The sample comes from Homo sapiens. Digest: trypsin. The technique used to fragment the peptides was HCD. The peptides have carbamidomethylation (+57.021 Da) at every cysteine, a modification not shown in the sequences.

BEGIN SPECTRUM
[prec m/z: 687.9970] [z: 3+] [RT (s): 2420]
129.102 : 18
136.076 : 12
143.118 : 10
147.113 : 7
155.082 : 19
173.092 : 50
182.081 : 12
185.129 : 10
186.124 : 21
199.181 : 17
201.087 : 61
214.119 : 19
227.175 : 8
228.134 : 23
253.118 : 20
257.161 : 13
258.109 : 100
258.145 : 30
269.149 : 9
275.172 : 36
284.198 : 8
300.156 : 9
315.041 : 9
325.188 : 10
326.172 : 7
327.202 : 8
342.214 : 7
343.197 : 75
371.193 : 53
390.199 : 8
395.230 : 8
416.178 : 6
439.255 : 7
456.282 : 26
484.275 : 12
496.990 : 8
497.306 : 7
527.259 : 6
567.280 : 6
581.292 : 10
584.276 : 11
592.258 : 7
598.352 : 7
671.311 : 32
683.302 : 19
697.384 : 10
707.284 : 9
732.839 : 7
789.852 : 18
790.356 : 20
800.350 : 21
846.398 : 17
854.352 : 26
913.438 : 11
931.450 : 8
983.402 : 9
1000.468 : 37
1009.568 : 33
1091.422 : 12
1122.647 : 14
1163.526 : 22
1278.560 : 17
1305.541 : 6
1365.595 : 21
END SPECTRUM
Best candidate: AEGLINVSN[Deamidated]YSLESGHDQK
Posterior probability: 99%
Runners-up: none
Modifications: deamidation on N9
Calculated mass: 2060.9651 Da
Matched intensity: 77%
Bonds covered: 17 of 18
Protein match: Connector enhancer of kinase suppressor of ras 1 (CNKSR1, Q969H4)
Measured neutral mass: 2060.969 Da
Order not fixed by the main ion series: A1-E2
Assigned peaks: y1-H2O at 129.102 | immonium Y at 136.076 | y1 at 147.113 | a2 at 173.092 | int NV-CO at 186.124 | int LI-CO at 199.181 | b2 at 201.087 | int NV at 214.119 | int LI at 227.175 | int IN at 228.134 | y2-H2O at 257.161 | b3 at 258.109 | y2-NH3 at 258.145 | y2 at 275.172 | int GLI at 284.198 | int EGL at 300.156 | int INV at 327.202 | a4 at 343.197 | b4 at 371.193 | y3 at 390.199 | int NVSN[Deamidated] at 416.178 | a5 at 456.282 | b5 at 484.275 | y4 at 527.259 | b6-NH3 at 581.292 | y5 at 584.276 | y6 at 671.311 | y12++ at 683.302 | b7 at 697.384 | y13++ at 732.839 | y14++ at 789.852 | y14++ isotope at 790.356 | y7 at 800.350 | y15++ at 846.398 | y8 at 913.438 | y17++ at 931.450 | y9 at 1000.468 | y10 at 1163.526 | y11 at 1278.560 | y12 at 1365.595